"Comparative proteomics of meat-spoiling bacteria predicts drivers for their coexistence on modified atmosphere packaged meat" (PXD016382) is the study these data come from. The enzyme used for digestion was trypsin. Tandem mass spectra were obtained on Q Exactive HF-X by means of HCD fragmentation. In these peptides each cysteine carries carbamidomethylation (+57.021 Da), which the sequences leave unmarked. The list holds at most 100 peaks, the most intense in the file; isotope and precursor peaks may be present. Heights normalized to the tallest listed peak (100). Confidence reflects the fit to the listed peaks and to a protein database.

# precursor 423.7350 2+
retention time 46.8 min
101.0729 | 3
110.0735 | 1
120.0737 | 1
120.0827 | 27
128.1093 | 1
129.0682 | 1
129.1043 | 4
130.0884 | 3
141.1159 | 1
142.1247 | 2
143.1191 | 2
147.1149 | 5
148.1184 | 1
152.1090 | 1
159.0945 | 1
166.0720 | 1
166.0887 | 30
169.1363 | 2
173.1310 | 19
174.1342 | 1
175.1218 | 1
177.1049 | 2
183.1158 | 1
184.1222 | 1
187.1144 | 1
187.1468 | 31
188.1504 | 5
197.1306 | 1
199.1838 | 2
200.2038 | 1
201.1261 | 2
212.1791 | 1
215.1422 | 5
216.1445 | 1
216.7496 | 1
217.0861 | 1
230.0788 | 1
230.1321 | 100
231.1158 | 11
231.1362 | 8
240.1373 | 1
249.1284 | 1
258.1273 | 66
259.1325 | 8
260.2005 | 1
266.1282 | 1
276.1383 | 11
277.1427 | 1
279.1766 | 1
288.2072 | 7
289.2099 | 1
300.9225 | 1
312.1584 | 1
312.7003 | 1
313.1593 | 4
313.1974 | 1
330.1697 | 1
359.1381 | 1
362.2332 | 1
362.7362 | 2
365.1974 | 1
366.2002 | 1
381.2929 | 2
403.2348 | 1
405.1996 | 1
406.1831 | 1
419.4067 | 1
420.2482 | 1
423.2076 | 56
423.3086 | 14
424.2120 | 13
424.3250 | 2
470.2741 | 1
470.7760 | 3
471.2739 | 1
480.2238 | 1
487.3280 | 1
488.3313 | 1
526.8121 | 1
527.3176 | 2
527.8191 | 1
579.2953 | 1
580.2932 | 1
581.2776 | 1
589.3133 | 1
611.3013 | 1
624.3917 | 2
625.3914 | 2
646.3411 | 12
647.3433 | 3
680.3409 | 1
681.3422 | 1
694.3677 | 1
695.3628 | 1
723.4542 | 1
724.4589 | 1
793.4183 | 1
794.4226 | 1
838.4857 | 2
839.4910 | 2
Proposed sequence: SIGWDLR (probable, 85%)
Modified residues: none | Precursor mass error: +18.8 ppm | Cleavages seen: 5 of 6 | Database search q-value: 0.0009 | Neutral mass: 845.455 Da
Labelled peaks:
mz,ion
159.0945,W immonium
173.1310,a2
174.1342,a2 iso1
175.1218,y1
183.1158,b2-H2O
201.1261,b2
240.1373,b3-H2O
288.2072,y2
289.2099,y2 iso1
403.2348,y3
589.3133,y4
646.3411,y5
647.3433,y5 iso1